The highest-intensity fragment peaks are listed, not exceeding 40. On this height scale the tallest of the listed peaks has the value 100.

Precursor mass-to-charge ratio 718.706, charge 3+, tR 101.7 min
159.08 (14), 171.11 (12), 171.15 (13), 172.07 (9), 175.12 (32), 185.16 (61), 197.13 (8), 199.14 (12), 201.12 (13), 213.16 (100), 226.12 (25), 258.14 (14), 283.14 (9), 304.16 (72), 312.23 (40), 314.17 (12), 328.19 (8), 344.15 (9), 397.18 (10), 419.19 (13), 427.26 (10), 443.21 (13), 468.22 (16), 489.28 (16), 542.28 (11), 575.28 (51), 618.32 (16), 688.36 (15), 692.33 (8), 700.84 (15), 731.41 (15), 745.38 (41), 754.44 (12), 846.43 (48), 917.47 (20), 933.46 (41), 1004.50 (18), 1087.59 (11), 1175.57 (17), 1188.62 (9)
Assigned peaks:
  213.16 b2
  304.16 y2
  185.16 a2
  575.28 y5
  846.43 y8
  933.46 y9
  745.38 y7
  312.23 b3
  175.12 y1
  226.12 PQ internal
  1004.50 y10
  1175.57 y12
  468.22 PQGNA internal
  688.36 y6
  700.84 y14²⁺
  171.15 VV-CO internal
  443.21 VDLD internal
  419.19 y3
  171.11 GL internal
  314.17 VVD internal
  199.14 VV internal
  754.44 b7
  397.18 PQGN internal
  427.26 LVVD internal
  344.15 DLD internal
  283.14 PQG internal
  172.07 GN internal
  692.33 y14-NH3²⁺
  328.19 VDL internal
Top candidate: VLVVDLDPQGNASTGLGVDER, 99%
Modified residues: none; Monoisotopic mass: 2153.0964 Da; Matched intensity: 84%; Bond coverage: 13 of 20; Neutral mass: 2153.096 Da; Residues whose order the peaks leave open: V1-L2, V4-D7, P8-Q9, G10-N11, G17-V18
Another precursor seems to contribute: SAVAQDPVAQTGLADLESVQR (3+, m/z 719.04): b2 159.08, b3 258.14, y4 489.28, y5 618.32, y6 731.41, y8 917.47, y11 1188.62

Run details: Species in the dataset: Alteromonas macleodii and Ruegeria pomeroyi DSS-3. Recorded for this sample: strain: DSS-3; material: cells; medium: acetate. Protease for the digest: trypsin. MS instrument: Orbitrap Fusion.